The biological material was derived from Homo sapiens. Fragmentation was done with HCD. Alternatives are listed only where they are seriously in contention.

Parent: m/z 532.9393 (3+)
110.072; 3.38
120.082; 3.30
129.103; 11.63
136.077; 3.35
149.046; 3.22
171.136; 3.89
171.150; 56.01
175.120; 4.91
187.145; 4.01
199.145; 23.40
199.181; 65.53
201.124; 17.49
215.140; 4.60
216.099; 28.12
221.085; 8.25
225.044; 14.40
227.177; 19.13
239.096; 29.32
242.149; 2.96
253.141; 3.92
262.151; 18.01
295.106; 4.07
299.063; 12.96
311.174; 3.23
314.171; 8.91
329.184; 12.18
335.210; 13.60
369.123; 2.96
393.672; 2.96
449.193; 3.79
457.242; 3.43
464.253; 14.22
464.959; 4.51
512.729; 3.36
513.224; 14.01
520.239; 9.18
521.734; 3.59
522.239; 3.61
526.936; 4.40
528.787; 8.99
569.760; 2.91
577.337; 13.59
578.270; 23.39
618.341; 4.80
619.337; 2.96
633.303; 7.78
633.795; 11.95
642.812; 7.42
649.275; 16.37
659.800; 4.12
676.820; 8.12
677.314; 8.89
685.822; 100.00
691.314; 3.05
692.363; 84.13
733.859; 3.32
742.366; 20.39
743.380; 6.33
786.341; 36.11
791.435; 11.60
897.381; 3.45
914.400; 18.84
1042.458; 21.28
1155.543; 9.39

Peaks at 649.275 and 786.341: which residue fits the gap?
The residue mass of histidine (H) is 137.059, which matches the gap of 137.066.

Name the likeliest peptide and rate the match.
1. LLSQLQQHEEESR [very high]

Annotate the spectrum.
{"y1": 175.120, "y2": 262.151, "y4": 520.239, "y5": 649.275, "y6": 786.341, "y6(2+)": 393.672, "y7": 914.400, "y8": 1042.458, "y8(2+)": 521.734, "y9": 1155.543, "y9(2+)": 578.270, "y11(2+)": 685.822, "y12(2+)": 742.366, "b2": 227.177, "y7-NH3": 897.381, "y7-NH3(2+)": 449.193, "y8-H2O(2+)": 512.729, "y8-NH3(2+)": 513.224, "y9-NH3(2+)": 569.760, "y10-H2O(2+)": 633.303, "y10-NH3(2+)": 633.795, "y11-H2O(2+)": 676.820, "y11-NH3(2+)": 677.314, "a2": 199.181, "precursor-H2O(3+)": 526.936, "internal LS": 201.124, "internal SQ": 216.099, "internal QL": 242.149, "internal LSQ-H2O": 311.174, "internal LSQ": 329.184, "internal SQLQ": 457.242, "immonium H": 110.072, "y8(2+) isotope": 522.239}

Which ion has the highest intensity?
Identity of m/z 685.822: y11(2+) - the last 11 residues (SQLQQHEEESR), charge 2+.

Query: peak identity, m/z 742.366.
Ion y12(2+) is the peak at m/z 742.366: the last 12 residues (LSQLQQHEEESR), charge 2+.